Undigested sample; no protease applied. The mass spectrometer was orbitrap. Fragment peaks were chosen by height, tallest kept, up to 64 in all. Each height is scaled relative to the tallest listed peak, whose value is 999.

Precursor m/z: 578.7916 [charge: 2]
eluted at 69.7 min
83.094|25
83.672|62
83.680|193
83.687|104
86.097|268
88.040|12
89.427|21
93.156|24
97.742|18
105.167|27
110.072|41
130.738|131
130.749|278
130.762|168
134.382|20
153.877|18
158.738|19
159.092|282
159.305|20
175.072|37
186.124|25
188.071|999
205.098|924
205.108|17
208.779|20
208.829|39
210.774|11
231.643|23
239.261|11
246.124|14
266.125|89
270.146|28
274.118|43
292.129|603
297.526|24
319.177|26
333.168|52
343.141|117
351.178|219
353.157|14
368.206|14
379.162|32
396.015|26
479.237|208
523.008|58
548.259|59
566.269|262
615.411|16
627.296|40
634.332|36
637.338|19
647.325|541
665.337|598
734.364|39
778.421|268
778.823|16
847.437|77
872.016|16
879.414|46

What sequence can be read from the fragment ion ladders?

The precursor at m/z 578.7916 with charge 2+ has a neutral mass of 1155.569 Da.

y ladder from the C-terminus, baseline water + proton = 19.018:
y1 205.098: +186.080 = W
y2 292.129: +87.031 = S
y3 379.162: +87.033 = S
Delta (MH+ - last y): 777.41 = a gap that this step does not resolve

The b series is read from the N-terminus and starts from a proton (1.007):
b? 351.178: +350.171 = a gap that this step does not resolve
b? 479.237: +128.059 = Q
b? 566.269: +87.032 = S
b? 665.337: +99.068 = V
b? 778.421: +113.084 = L/I
Last b -> MH+ - H2O (whole peptide): 360.14 = a gap that this step does not resolve

These steps get as far as [350.171]QSVLSSW, leaving the gaps open. L stands for leucine or isoleucine, which have the same mass.

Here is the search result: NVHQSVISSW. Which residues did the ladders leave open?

NVH accounts for the 350.171 gap (calc. 350.170).
The whole peptide comes to 1155.567 Da, against 1155.569 measured.

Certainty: high, 99%
Peak annotations: 205.098 (y(1)), 292.129 (y(2)), 379.162 (y(3)), 351.178 (b(3)), 479.237 (b(4)), 566.269 (b(5)), 665.337 (b(6)), 333.168 (b(6)^2), 778.421 (b(7)), 274.118 (y(2)-H2O), 548.259 (b(5)-H2O), 647.325 (b(6)-H2O), 847.437 (b(8)-H2O), 186.124 (a(2)), 637.338 (a(6)), 175.072 (int SS), 266.125 (int HQ), 353.157 (int HQS), 86.097 (imm(L/I)), 110.072 (imm(H)), 159.092 (imm(W))